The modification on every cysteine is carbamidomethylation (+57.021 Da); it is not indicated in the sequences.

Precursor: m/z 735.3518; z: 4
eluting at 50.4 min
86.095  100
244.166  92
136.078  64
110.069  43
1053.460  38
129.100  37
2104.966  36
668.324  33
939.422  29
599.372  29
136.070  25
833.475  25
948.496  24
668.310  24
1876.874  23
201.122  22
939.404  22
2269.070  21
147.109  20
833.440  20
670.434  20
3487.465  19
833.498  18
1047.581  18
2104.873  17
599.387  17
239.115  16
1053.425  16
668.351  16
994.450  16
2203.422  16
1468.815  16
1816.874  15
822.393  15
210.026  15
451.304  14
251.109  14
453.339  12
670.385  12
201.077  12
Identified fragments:
mz,ion
86.10,L/I immonium
110.07,H immonium
136.08,Y immonium
201.12,int SL
239.12,int HT
244.17,y2
599.37,y5
668.32,b6
822.39,b8
833.48,y7
939.40,b18²⁺
948.50,y8
994.45,b10
1053.46,b20²⁺
1816.87,y16
Assignment: IGVHTCPGGDQDSTHSLDIDYAELLPK
Chance of being right: 90%
Mods: only the fixed ones; Calculated monoisotopic mass: 2937.3815 Da; Cleavages seen: 9 of 26; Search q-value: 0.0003

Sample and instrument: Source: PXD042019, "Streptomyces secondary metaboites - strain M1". Organism(s): Streptomyces globisporus. The protease used was trypsin. Which instrument? TripleTOF 5600.